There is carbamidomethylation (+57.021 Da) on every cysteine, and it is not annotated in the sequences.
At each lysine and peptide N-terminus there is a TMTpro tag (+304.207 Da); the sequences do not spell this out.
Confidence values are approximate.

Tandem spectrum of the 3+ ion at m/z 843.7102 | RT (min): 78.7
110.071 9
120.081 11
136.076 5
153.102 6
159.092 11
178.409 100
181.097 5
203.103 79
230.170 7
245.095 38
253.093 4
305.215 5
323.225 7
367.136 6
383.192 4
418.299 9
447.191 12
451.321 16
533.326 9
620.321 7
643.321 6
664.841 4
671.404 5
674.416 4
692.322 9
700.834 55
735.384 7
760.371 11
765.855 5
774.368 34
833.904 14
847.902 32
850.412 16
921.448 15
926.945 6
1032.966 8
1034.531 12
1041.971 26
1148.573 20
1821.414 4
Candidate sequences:
1. IDSDDALNHDFFWSDPM[Oxidation]PS (0.95)
PTMs: oxidation on M17; Chemical formula: C106[13C]7H158N24[15N]2O38S; From protein: Cyclin-dependent kinase 9 (CDK9, P50750); Position in protein: 304-322; Order not shown by the fragments: S3-D4, W13-D15, P16-M17, P18-S19
Peak annotations:
110.071 → imm H
120.081 → imm F
159.092 → imm W
203.103 → y2
245.095 → internal PM[Oxidation]
253.093 → internal HD
305.215 → cleaved tag
367.136 → internal NHD
383.192 → y4-64
418.299 → b1
447.191 → y4
533.326 → b2
643.321 → b9^2+
692.322 → b10-17^2+
700.834 → b10^2+
735.384 → b4
765.855 → b11-17^2+
774.368 → b11^2+
847.902 → b12^2+
850.412 → b5
921.448 → b6
1032.966 → b15-18^2+
1034.531 → b7
1041.971 → b15^2+
1148.573 → b8

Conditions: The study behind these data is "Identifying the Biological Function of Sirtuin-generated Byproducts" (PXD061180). Species: Homo sapiens. The sample was digested using trypsin. Peptides were fragmented with HCD and the spectra were recorded on Orbitrap Fusion Lumos.